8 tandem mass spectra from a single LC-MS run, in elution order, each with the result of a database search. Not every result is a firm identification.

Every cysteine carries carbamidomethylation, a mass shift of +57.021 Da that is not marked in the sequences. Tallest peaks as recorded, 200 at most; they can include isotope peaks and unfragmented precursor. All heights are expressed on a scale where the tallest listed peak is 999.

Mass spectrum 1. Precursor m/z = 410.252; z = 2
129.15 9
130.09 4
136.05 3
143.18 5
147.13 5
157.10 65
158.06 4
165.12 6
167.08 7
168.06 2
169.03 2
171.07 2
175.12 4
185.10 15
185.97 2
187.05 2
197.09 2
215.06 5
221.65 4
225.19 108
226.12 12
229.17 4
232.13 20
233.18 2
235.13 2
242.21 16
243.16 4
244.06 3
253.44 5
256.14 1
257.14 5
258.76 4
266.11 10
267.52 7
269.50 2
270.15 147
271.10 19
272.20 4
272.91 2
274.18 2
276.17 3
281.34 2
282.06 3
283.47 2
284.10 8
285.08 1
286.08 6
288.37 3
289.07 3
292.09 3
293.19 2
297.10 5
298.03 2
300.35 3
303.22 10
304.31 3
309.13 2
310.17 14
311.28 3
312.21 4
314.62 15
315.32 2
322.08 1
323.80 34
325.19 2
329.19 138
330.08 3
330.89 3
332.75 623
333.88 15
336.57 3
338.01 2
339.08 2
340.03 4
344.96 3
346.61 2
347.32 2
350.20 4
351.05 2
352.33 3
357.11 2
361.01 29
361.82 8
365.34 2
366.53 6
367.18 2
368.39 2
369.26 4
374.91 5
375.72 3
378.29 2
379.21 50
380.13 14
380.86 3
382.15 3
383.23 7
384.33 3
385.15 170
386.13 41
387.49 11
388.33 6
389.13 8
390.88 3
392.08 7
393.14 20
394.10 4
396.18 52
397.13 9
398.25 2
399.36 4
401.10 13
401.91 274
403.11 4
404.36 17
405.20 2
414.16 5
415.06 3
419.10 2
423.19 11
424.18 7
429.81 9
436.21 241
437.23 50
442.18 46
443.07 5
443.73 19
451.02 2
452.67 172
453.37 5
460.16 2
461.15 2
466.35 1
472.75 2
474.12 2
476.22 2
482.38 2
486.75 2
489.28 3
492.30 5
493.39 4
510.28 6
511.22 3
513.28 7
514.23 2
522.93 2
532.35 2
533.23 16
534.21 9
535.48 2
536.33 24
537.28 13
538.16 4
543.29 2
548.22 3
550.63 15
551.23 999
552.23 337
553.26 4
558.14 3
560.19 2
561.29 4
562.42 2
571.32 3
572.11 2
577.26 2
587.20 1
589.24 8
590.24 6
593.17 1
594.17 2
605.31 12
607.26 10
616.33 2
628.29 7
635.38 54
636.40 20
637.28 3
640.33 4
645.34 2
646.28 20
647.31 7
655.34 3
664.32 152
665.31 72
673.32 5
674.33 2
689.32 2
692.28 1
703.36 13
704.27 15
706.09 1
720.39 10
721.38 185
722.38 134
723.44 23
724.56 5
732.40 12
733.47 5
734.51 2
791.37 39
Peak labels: 536.33 [y4], 635.38 [y5 +V], 379.21 [b4-H2O], 157.10 [a2], 380.13 [b4-H2O iso1], 636.40 [y5 iso1]
Assignment: PSVILYK (probable)
Intensity explained: 4%
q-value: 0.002

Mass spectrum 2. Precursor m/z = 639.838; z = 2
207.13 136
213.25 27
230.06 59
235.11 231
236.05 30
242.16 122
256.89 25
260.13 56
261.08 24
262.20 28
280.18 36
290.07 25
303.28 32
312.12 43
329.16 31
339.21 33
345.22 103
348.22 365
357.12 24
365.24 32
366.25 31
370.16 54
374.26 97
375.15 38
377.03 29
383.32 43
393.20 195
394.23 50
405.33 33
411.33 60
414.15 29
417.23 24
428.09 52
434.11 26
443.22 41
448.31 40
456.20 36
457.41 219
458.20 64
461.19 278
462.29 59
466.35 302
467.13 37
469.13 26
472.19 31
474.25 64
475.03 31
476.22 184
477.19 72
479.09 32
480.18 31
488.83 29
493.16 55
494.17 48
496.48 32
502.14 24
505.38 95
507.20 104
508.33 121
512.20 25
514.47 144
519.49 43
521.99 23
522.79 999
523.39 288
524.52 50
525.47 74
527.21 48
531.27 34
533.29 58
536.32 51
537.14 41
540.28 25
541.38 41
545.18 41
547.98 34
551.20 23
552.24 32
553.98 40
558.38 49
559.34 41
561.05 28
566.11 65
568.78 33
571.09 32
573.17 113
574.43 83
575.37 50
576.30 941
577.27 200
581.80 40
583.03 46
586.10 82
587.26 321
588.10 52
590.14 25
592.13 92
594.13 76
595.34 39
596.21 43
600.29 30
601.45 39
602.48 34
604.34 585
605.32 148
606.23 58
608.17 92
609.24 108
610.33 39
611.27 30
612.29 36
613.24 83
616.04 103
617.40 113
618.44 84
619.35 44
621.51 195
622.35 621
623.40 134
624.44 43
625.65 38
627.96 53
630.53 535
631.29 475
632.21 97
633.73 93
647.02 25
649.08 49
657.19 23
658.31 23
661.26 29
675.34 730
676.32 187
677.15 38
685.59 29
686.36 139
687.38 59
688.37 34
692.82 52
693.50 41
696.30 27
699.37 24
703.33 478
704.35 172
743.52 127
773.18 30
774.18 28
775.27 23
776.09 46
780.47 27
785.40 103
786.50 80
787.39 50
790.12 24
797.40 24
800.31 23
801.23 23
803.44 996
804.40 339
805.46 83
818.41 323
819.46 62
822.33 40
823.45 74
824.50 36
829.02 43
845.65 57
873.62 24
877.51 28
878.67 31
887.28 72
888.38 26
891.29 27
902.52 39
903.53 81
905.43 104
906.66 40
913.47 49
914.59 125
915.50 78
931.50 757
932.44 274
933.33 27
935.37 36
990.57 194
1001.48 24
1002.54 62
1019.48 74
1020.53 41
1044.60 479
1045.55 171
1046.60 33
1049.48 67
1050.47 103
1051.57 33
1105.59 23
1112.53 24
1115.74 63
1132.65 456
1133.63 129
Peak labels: 260.13 [y2 +IK], 374.26 [y3 +N], 461.19 [y4 +S], 576.30 [y5 +D], 675.34 [y6 +V], 803.44 [y7 +Q], 931.50 [y8 +Q], 466.35 [y8^2+], 1044.60 [y9 +L], 522.79 [y9^2+], 235.11 [b2 +AY], 348.22 [b3 +L], 476.22 [b4 +Q], 604.34 [b5 +Q], 703.33 [b6 +V], 818.41 [b7 +D], 905.43 [b8 +S], 1019.48 [b9 +N], 1132.65 [b10 +I], 242.16 [y2-H2O], 785.40 [y7-H2O], 913.47 [y8-H2O], 587.26 [b5-NH3], 686.36 [b6-NH3], 1001.48 [b9-H2O], 207.13 [a2], 448.31 [a4], 630.53 [prec-H2O^2+], 462.29 [y4 iso1], 477.19 [b4 iso1], 577.27 [y5 iso1], 588.10 [b5-NH3 iso1], 605.32 [b5 iso1], 676.32 [y6 iso1], 687.38 [b6-NH3 iso1], 704.35 [b6 iso1], 804.40 [y7 iso1], 819.46 [b7 iso1], 932.44 [y8 iso1], 1020.53 [b9 iso1], 1045.55 [y9 iso1], 1133.63 [b10 iso1]
Assignment: AYLQQVDSNIK (confident)
Intensity explained: 56%
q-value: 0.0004
Cleavage: one end was not made by the enzyme

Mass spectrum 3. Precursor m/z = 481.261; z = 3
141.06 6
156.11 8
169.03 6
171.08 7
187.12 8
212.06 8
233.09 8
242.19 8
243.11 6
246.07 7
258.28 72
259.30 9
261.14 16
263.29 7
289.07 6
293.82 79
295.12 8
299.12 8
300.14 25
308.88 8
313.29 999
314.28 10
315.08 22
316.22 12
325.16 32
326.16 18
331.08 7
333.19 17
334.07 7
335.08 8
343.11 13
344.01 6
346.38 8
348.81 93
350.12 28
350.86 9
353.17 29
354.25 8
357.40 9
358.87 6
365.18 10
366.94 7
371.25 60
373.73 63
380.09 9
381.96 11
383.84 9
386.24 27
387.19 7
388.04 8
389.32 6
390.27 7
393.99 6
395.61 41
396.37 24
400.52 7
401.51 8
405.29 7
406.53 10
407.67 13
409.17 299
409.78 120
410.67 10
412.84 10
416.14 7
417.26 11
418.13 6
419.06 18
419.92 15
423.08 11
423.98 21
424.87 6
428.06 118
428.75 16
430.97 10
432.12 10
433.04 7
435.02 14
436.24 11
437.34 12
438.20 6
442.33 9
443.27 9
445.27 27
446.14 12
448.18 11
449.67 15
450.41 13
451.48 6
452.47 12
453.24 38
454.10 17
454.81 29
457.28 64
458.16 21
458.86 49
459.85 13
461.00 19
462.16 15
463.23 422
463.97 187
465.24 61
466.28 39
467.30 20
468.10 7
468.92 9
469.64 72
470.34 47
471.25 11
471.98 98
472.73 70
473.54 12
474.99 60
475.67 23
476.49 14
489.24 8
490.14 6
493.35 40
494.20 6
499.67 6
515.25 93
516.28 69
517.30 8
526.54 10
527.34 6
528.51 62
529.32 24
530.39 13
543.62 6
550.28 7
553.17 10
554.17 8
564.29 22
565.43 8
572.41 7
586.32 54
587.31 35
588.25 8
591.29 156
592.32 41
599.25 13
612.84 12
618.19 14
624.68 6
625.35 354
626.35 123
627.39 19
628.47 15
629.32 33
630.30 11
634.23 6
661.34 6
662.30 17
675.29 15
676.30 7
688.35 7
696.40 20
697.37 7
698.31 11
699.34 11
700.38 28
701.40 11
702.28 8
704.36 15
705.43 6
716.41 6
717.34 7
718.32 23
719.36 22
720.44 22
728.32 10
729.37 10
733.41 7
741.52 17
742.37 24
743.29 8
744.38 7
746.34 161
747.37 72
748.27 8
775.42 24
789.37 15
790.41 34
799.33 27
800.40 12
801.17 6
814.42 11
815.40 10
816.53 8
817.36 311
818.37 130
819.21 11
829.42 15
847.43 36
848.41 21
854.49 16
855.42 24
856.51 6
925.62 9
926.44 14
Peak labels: 386.24 [y4], 457.28 [y5 +A], 625.35 [y7 +PA], 313.29 [y7^2+], 696.40 [y8 +A], 348.81 [y8^2+], 591.29 [y13^2+], 746.34 [b7], 817.36 [b8 +A], 409.17 [b8^2+], 564.29 [b12^2+], 387.19 [y4 iso1], 458.16 [y5 iso1], 626.35 [y7 iso1], 697.37 [y8 iso1], 747.37 [b7 iso1], 818.37 [b8 iso1]
Assignment: IFEVEGAAPAAAPAK (confident)
Intensity explained: 42%
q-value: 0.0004
Cleavage: one end was not made by the enzyme

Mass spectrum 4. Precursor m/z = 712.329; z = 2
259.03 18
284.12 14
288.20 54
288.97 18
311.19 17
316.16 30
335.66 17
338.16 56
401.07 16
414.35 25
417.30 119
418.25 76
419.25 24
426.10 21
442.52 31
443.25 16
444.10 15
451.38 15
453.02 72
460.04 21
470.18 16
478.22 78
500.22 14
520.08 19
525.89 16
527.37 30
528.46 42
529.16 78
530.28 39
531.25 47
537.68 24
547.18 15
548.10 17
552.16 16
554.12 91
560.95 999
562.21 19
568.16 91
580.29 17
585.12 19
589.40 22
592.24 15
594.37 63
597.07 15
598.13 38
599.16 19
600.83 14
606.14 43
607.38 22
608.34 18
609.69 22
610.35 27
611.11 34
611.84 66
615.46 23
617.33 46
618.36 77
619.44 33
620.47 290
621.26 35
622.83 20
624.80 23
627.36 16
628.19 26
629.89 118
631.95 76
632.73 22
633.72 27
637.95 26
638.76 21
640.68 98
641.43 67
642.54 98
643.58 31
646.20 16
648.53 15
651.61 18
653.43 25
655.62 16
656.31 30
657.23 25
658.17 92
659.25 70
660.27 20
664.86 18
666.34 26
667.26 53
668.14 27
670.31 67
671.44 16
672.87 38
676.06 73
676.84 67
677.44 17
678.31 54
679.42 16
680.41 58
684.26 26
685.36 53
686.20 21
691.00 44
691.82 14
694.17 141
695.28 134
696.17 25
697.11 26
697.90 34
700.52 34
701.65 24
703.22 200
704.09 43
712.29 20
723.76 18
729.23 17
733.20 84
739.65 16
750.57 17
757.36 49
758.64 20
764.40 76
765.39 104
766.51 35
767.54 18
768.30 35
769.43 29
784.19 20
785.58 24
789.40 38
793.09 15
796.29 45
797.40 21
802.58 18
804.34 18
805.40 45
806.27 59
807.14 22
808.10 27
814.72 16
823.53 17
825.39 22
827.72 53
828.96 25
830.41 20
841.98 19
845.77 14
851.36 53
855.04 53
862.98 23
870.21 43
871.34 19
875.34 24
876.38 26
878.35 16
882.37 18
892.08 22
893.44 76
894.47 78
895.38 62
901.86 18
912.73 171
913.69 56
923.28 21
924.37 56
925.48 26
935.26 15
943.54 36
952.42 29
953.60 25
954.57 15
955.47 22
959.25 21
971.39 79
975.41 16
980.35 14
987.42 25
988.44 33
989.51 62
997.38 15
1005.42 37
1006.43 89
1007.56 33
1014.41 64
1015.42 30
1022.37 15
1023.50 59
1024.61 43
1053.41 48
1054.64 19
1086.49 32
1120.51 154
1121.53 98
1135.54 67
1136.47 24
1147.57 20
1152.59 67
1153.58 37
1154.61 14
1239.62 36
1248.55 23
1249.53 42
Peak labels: 338.16 [y2 +M[Dioxidation]R], 554.12 [y4 +TD], 667.26 [y5 +L], 924.37 [y7 +QE], 1053.41 [y8 +E], 1239.62 [y9 +W], 620.47 [y9^2+], 757.36 [b6], 971.39 [b8 +LT], 1086.49 [b9 +D], 1249.53 [b10 +M[Dioxidation]], 703.22 [prec-H2O^2+], 668.14 [y5 iso1], 925.48 [y7 iso1]
Assignment: AIWEQELTDM[Dioxidation]R (probable)
Intensity explained: 12%
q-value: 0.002

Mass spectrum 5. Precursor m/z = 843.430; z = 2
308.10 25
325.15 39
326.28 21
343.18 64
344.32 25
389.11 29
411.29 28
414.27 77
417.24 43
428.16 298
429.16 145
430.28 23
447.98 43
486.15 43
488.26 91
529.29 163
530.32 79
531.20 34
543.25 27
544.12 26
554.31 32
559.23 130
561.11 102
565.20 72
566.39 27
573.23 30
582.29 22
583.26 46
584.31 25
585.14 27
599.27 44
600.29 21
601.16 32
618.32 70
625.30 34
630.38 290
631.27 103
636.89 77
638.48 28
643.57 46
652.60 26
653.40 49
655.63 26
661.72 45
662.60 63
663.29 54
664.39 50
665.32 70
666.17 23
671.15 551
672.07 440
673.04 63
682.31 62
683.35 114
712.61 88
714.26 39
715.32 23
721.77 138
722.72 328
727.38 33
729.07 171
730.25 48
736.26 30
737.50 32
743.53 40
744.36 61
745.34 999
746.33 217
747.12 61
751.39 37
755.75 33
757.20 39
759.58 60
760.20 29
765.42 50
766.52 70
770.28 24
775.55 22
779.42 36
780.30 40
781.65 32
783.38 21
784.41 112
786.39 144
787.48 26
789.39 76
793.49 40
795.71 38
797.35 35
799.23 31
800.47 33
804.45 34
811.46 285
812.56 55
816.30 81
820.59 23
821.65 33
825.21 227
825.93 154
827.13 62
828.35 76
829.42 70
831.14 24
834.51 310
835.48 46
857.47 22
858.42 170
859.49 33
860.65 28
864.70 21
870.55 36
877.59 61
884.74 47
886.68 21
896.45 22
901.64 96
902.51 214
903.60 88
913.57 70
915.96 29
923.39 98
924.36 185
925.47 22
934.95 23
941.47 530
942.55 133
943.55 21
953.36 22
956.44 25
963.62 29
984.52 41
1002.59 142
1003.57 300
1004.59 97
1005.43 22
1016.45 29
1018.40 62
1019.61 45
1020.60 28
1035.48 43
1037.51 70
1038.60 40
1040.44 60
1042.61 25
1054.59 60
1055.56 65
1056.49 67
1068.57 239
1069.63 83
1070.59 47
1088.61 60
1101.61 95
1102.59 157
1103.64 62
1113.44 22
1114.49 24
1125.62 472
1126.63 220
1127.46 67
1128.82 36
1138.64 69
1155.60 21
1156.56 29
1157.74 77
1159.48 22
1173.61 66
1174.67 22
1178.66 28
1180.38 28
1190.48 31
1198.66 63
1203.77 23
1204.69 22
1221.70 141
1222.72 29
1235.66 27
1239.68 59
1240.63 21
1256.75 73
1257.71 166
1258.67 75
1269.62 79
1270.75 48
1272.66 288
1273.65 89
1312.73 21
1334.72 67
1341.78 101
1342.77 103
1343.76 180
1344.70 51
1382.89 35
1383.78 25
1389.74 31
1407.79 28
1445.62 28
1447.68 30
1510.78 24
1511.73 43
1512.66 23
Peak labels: 417.24 [y3 +LER], 488.26 [y4 +A], 559.23 [y5 +A], 630.38 [y6 +A], 745.34 [y7 +N[Deamidated]], 858.42 [y8 +I], 1068.57 [y10 +PL], 1125.62 [y11 +G], 1272.66 [y12 +M[Oxidation]], 1343.76 [y13 +A], 729.07 [y14^2+ +I], 786.39 [y15^2+ +D], 343.18 [b3 +NDI], 414.27 [b4 +A], 561.11 [b5 +M[Oxidation]], 618.32 [b6 +G], 828.35 [b8 +PL], 941.47 [b9 +I], 1056.49 [b10 +N[Deamidated]], 1198.66 [b12 +AA], 1269.62 [b13 +A], 1511.73 [b15 +LE], 727.38 [y7-H2O], 325.15 [b3-H2O], 543.25 [b5-H2O], 923.39 [b9-H2O], 924.36 [b9-NH3], 834.51 [prec-H2O^2+], 631.27 [y6 iso1], 746.33 [y7 iso1], 859.49 [y8 iso1], 925.47 [b9-NH3 iso1], 942.55 [b9 iso1], 1069.63 [y10 iso1], 1126.63 [y11 iso1], 1270.75 [b13 iso1], 1273.65 [y12 iso1], 1344.70 [y13 iso1], 1512.66 [b15 iso1]
Assignment: NDIAM[Oxidation]GPLIN[Deamidated]AAALER (probable)
Intensity explained: 38%
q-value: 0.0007

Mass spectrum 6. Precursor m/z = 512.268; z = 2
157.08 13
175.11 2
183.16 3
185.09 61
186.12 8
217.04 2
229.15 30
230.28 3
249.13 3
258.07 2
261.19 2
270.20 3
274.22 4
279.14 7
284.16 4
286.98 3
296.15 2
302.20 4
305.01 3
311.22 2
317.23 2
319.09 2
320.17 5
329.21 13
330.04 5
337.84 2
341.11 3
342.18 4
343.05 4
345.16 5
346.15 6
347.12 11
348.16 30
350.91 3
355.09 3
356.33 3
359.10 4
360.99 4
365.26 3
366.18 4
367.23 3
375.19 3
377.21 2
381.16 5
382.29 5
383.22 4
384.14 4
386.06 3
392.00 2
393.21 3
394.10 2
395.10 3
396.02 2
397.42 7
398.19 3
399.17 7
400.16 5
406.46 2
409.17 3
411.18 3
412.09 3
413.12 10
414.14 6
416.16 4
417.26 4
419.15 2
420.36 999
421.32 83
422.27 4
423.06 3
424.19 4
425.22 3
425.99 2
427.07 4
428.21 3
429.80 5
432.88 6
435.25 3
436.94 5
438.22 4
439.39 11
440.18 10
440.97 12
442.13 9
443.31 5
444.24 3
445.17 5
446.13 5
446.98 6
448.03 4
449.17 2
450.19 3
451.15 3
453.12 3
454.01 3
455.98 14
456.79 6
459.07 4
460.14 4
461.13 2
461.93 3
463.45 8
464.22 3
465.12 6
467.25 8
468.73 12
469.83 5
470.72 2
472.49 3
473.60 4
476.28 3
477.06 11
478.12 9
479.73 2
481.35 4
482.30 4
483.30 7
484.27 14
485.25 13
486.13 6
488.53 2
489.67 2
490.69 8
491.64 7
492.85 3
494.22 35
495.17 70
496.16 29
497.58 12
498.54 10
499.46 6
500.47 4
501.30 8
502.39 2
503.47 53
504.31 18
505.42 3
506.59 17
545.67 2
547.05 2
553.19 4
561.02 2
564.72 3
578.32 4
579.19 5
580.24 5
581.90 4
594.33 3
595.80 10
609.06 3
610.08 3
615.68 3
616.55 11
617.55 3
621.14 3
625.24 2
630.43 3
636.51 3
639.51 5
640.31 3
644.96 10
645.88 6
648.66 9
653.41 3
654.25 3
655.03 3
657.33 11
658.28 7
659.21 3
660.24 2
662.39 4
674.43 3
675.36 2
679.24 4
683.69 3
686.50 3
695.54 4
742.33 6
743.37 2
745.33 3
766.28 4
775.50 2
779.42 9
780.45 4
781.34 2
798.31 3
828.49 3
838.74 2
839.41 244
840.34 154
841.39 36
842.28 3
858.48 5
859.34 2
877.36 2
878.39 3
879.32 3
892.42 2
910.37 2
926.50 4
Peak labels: 839.41 [y6], 420.36 [y6^2+], 185.09 [b2 +IA], 503.47 [prec-H2O^2+]
Assignment: IAPYYHLF (possible)

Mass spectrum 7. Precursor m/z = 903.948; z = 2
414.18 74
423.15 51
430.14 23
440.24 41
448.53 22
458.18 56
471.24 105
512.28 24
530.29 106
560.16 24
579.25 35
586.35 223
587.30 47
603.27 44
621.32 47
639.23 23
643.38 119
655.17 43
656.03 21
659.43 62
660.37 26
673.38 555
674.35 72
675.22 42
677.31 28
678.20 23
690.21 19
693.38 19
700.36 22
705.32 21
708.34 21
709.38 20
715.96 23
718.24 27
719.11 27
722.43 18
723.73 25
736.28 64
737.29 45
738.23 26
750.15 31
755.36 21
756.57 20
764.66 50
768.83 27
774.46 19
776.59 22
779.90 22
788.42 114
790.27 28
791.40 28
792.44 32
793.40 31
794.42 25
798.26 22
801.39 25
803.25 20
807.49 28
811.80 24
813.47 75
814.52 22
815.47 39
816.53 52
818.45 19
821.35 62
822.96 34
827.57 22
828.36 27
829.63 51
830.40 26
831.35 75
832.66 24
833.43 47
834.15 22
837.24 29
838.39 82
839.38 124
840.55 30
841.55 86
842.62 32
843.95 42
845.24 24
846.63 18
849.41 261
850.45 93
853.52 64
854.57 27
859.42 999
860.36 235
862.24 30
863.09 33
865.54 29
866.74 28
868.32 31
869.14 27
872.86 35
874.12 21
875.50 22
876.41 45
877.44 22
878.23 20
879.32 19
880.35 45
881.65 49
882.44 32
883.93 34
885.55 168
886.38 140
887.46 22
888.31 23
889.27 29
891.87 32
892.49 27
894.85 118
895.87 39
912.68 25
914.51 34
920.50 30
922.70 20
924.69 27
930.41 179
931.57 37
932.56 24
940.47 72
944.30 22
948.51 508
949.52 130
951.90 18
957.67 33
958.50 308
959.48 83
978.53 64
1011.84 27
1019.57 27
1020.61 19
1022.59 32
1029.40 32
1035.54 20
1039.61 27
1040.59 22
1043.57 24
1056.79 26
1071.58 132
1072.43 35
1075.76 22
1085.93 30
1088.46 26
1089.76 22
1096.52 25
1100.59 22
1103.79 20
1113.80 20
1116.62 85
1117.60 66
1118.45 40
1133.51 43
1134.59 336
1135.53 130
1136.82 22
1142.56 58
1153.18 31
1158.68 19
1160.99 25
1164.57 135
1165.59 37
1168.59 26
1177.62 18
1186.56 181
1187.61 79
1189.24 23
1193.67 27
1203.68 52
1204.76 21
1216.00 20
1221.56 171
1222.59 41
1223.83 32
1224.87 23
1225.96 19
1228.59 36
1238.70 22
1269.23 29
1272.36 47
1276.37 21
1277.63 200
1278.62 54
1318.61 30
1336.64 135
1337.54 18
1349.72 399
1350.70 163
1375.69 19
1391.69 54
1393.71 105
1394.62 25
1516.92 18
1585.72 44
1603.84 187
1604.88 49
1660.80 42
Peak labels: 471.24 [y5], 586.35 [y6 +D], 673.38 [y7 +S], 859.42 [y8 +W], 958.50 [y9 +V], 1071.58 [y10 +L], 1186.56 [y11 +D], 1349.72 [y12 +Y], 458.18 [b5], 621.32 [b6 +Y], 736.28 [b7 +D], 849.41 [b8 +L], 948.51 [b9 +V], 1134.59 [b10 +W], 1221.56 [b11 +S], 1336.64 [b12 +D], 1393.71 [b13 +G], 1603.84 [b15 +PL], 1660.80 [b16 +G], 940.47 [y9-H2O], 1168.59 [y11-H2O], 440.24 [b5-H2O], 603.27 [b6-H2O], 930.41 [b9-H2O], 1116.62 [b10-H2O], 1318.61 [b12-H2O], 1375.69 [b13-H2O], 708.34 [a7], 894.85 [prec-H2O^2+], 587.30 [y6 iso1], 674.35 [y7 iso1], 850.45 [b8 iso1], 860.36 [y8 iso1], 931.57 [b9-H2O iso1], 949.52 [b9 iso1], 959.48 [y9 iso1], 1072.43 [y10 iso1], 1117.60 [b10-H2O iso1], 1135.53 [b10 iso1], 1187.61 [y11 iso1], 1222.59 [b11 iso1], 1337.54 [b12 iso1], 1350.70 [y12 iso1], 1394.62 [b13 iso1], 1604.88 [b15 iso1]
Assignment: GVDSVYDLVWSDGPLGK (confident)
Intensity explained: 54%
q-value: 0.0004
Cleavage: one end was not made by the enzyme

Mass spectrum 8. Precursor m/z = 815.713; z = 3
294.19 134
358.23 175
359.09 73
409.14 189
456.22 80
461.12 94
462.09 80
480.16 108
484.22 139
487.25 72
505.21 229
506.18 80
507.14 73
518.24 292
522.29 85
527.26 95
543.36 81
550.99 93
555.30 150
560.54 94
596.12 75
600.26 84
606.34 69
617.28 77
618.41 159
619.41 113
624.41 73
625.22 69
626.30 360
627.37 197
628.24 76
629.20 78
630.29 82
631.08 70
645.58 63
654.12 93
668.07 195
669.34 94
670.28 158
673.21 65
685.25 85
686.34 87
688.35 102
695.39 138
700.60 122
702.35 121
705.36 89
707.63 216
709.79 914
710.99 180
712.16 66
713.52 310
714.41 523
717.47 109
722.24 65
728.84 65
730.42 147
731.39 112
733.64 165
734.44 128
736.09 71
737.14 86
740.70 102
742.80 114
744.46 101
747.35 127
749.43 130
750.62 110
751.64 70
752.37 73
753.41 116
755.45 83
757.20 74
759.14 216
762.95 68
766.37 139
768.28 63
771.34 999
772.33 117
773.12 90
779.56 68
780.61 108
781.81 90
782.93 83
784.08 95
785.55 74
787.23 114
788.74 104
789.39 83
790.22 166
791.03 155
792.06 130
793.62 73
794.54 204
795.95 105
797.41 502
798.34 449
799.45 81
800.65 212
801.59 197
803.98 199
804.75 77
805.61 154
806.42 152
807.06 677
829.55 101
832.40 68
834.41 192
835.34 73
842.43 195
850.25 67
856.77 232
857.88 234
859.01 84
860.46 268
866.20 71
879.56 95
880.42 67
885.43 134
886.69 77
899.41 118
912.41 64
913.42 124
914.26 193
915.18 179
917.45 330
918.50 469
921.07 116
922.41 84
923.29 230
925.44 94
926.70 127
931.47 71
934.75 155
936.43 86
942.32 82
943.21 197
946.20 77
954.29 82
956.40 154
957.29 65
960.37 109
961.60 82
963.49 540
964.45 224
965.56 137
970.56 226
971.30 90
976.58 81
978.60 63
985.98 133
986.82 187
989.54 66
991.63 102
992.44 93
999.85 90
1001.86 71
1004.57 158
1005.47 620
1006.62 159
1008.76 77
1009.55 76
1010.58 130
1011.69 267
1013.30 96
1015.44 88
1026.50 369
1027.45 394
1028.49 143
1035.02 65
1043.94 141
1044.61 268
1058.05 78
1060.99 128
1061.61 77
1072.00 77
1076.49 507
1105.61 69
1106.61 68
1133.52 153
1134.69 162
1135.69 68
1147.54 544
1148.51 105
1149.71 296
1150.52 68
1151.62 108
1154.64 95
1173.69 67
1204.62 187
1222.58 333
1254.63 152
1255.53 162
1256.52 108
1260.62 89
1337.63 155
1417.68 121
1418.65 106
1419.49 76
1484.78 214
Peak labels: 358.23 [y3 +PLE], 505.21 [y4 +M[Oxidation]], 717.47 [y6 +LV], 1026.50 [y9 +PDP], 630.29 [b5], 834.41 [b7 +GF], 963.49 [b8 +E], 1254.63 [b10 +YQ], 1417.68 [b11 +Y], 709.79 [b11^2+], 487.25 [y4-H2O], 669.34 [b6-H2O], 506.18 [y4 iso1], 835.34 [b7 iso1], 964.45 [b8 iso1], 1418.65 [b11 iso1]
Assignment: ICNELGFEYQYPDPLVM[Oxidation]PLE via the M+2 peak (likely)

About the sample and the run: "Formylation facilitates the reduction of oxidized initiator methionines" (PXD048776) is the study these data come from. Source species: Escherichia coli. The sample: method: C18 nanoLC, Orbitrap Fusion Lumos, positive mode, DDA CID. The digestion used trypsin. These are CID spectra. MS2 resolution: low (0.5 m/z tolerance).